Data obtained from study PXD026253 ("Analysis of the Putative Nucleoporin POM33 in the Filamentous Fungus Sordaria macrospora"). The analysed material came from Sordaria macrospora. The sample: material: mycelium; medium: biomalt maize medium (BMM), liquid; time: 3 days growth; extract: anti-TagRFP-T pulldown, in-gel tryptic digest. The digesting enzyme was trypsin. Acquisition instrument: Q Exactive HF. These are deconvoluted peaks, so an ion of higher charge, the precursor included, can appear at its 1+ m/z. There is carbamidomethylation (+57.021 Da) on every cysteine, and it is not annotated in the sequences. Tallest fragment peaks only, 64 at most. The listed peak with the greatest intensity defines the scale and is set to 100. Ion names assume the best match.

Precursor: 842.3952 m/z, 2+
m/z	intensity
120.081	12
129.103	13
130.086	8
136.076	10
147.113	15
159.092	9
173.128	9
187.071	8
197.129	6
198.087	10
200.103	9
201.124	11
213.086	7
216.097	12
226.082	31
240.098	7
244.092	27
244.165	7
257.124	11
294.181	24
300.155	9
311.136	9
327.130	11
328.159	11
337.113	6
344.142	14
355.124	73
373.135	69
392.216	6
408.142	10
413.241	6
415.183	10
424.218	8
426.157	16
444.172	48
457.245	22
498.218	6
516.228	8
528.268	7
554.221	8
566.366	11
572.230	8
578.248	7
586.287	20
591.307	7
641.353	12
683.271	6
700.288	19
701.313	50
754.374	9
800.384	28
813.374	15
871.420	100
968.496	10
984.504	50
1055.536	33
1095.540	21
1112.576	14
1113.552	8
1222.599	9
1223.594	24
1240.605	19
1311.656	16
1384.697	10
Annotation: 871.420 is y7; 355.124 is b3-H2O; 373.135 is b3; 701.313 is y5; 984.504 is y8; 444.172 is b4; 226.082 is b2-H2O; 800.384 is y6; 244.092 is b2; 294.181 is y2; 1223.594 is y10-NH3; 457.245 is y3; 1095.540 is y9-NH3; 586.287 is y4; 700.288 is b6; 426.157 is b4-H2O; 1311.656 is y11; 813.374 is b7; 147.113 is y1; 344.142 is internal-VDE; 129.103 is y1-H2O; 120.081 is Imm-F; 216.097 is a2; 328.159 is internal-AQQ; 257.124 is internal-QQ; 408.142 is internal-DEY; 136.076 is Imm-Y; 415.183 is internal-AVDE; 200.103 is internal-AQ; 1222.599 is y10-H2O; 554.221 is b5-H2O; 572.230 is b5; 130.086 is y1-NH3
Suggested sequence: [Formyl]-NTEAQQIAVDEYFK, 85%
Mods: formylation on the N-terminus
Formula: C74H110N18O27
Mass error: -1.7 ppm
Explained intensity: 73%
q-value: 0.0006
Protein match: Sterol 24-C-methyltransferase (SMACR_01214, A0A8S8ZPV5)
Measured neutral mass: 1682.776 Da
Order not fixed by the main ion series: N1-T2